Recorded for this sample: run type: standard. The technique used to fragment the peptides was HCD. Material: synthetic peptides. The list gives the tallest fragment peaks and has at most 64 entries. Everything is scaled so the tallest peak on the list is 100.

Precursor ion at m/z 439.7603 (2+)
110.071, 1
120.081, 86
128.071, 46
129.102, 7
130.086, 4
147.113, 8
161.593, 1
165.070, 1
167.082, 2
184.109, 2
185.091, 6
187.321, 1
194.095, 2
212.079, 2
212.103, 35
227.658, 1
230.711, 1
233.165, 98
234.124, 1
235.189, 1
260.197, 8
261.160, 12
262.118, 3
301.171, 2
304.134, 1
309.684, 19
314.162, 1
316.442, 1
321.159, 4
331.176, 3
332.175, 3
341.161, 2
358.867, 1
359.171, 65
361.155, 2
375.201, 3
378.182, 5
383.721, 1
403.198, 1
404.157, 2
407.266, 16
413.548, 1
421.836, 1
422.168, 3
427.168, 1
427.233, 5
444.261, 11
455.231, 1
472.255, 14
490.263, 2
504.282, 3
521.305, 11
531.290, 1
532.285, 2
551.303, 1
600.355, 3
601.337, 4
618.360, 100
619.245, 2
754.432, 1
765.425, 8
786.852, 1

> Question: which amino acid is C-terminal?
K, that is, lysine.

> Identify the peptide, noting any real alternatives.
- LFPNFLK | 99%

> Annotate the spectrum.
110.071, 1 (?)
120.081, 86 (imm(F))
128.071, 46 (?)
129.102, 7 (y1-18)
130.086, 4 (y1-17)
147.113, 8 (y1)
161.593, 1 (?)
165.070, 1 (?)
167.082, 2 (?)
184.109, 2 (int. PN-28)
185.091, 6 (?)
187.321, 1 (?)
194.095, 2 (?)
212.079, 2 (?)
212.103, 35 (int. PN)
227.658, 1 (?)
230.711, 1 (?)
233.165, 98 (a2)
234.124, 1 (int. NF-28)
235.189, 1 (?)
260.197, 8 (y2)
261.160, 12 (b2)
262.118, 3 (int. NF)
301.171, 2 (y5-17^2)
304.134, 1 (?)
309.684, 19 (y5^2)
314.162, 1 (?)
316.442, 1 (?)
321.159, 4 (?)
331.176, 3 (?)
332.175, 3 (?)
341.161, 2 (?)
358.867, 1 (?)
359.171, 65 (int. FPN)
361.155, 2 (?)
375.201, 3 (int. NFL)
378.182, 5 (?)
383.721, 1 (?)
403.198, 1 (?)
404.157, 2 (?)
407.266, 16 (y3)
413.548, 1 (?)
421.836, 1 (?)
422.168, 3 (?)
427.168, 1 (?)
427.233, 5 (?)
444.261, 11 (a4)
455.231, 1 (b4-17)
472.255, 14 (b4)
490.263, 2 (?)
504.282, 3 (y4-17)
521.305, 11 (y4)
531.290, 1 (?)
532.285, 2 (?)
551.303, 1 (?)
600.355, 3 (?)
601.337, 4 (y5-17)
618.360, 100 (y5)
619.245, 2 (?)
754.432, 1 (?)
765.425, 8 (y6)
786.852, 1 (?)

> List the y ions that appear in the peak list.
y1, y2, y3, y4, y5 and y6.